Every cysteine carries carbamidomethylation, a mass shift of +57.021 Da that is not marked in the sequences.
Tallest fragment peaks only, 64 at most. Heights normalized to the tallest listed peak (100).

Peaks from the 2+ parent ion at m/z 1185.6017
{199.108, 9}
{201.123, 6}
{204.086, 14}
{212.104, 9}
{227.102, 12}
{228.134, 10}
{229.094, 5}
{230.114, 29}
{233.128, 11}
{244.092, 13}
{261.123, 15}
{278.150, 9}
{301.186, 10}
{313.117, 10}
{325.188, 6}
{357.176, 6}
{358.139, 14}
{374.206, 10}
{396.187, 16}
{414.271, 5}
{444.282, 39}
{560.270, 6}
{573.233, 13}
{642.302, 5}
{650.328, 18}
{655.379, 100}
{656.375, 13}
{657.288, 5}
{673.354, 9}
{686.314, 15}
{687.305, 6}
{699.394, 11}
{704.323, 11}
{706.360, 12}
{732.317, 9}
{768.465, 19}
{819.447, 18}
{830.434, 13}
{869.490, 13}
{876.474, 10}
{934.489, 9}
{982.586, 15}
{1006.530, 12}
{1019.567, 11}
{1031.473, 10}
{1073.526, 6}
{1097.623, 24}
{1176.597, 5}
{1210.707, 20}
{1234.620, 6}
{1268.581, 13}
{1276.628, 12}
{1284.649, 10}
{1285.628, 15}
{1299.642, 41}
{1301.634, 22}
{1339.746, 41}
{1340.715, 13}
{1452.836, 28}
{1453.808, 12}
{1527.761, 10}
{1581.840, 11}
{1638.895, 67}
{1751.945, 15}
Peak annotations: 444.282 is y4, 655.379 is y6 +PN, 768.465 is y7 +L, 982.586 is y9 +LT, 1097.623 is y10 +D, 1210.707 is y11 +L, 1339.746 is y12 +E, 1452.836 is y13 +I, 1638.895 is y15 +GE, 1751.945 is y16 +L, 244.092 is b3 +GGE, 732.317 is b7, 1031.473 is b10 +GEI, 704.323 is a7, 1176.597 is precursor-H2O++, 201.123 is int. SL, 212.104 is int. PN, 233.128 is int. PY-CO, 261.123 is int. PY, 325.188 is int. LPN, 374.206 is int. PYL, 396.187 is int. PNPS, 560.270 is int. PYLGE, 673.354 is int. PYLGEI
Peptide call: GGES[+27.9949]PYLGEIELDLTLPNPSLK (prob. 0.30)
Measured neutral mass: 2369.189 Da

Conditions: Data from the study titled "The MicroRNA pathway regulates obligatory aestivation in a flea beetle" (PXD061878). The sample derives from Psylliodes chrysocephalus. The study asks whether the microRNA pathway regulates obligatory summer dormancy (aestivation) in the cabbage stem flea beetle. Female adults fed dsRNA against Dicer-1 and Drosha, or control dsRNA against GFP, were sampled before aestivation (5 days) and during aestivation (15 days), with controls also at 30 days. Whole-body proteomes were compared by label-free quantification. Experimental condition: material: whole body, adult females (pool of 4). Protease for the digest: trypsin. Tandem mass spectra were obtained on Q Exactive by means of HCD fragmentation.